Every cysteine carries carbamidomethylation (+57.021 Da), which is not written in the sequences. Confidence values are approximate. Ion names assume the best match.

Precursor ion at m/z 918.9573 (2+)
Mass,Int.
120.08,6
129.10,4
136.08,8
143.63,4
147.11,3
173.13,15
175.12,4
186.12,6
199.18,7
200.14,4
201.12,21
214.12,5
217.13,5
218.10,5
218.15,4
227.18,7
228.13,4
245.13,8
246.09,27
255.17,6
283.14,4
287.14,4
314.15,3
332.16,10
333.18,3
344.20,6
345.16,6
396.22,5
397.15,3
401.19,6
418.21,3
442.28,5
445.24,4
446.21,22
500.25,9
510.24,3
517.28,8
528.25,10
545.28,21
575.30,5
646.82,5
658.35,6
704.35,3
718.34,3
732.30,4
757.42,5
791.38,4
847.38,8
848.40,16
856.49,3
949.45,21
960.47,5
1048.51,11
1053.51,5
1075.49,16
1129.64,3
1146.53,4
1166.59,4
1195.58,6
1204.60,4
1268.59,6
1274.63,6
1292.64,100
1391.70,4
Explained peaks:
  120.08 immonium F
  129.10 y(1)-H2O
  147.11 y(1)
  173.13 a(2)
  186.12 NV-CO internal
  200.14 y(2)-H2O
  201.12 b(2)
  214.12 NV internal
  217.13 PF-CO internal
  218.10 MN-CO internal
  218.15 y(2)
  245.13 PF internal
  246.09 MN internal
  314.15 b(3)-H2O
  332.16 b(3)
  333.18 y(3)
  344.20 VPF internal
  345.16 MNV internal
  418.21 a(4)
  445.24 PFVT internal
  446.21 b(4)
  517.28 a(5)
  528.25 b(5)-NH3
  545.28 b(5)
  575.30 y(5)
  646.82 y(12)++
  704.35 y(6)
  791.38 y(7)
  848.40 y(8)
  949.45 y(9)
  1048.51 y(10)
  1195.58 y(11)
  1274.63 y(12)-H2O
  1292.64 y(12)
  1391.70 y(13)
Proposed sequence: SLMNVPFVTGSEELDAK
Estimated confidence: almost certain
Calculated mass: 1835.8975 Da
Matched intensity: 72%
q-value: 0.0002
Order taken from the database: S1-L2, E13-L14

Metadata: Proteins were subjected to digestion with trypsin. Mass spectrometer Orbitrap Exploris 480, fragmentation HCD.